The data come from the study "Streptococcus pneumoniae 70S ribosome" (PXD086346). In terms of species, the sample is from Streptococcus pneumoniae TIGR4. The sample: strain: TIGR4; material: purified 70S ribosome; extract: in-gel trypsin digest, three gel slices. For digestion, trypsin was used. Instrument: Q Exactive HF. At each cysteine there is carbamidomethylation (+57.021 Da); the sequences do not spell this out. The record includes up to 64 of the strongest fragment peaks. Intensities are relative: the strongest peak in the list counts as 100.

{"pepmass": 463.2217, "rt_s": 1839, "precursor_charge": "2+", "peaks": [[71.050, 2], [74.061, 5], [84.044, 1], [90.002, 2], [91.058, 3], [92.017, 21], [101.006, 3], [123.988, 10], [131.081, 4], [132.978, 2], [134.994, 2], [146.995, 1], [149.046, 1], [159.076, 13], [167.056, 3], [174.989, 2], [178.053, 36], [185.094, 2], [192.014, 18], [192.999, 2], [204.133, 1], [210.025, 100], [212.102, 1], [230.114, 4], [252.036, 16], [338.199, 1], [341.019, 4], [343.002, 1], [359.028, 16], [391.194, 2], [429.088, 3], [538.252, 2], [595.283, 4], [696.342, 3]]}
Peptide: TGATGFTRD (prob. 0.90)
PTMs: none | Formula: C38H60N12O15 | Theoretical neutral mass: 924.4301 Da | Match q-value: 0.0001 | Protein: Acetolactate synthase small subunit (ilvN, A0A0H2UNL0) | Protein positions: 150-158 | Observed mass: 924.429 Da
Explained peaks: 74.061 is a1; 131.081 is a2; 159.076 is b2; 212.102 is b3-H2O; 230.114 is b3; 391.194 is y3; 595.283 is y5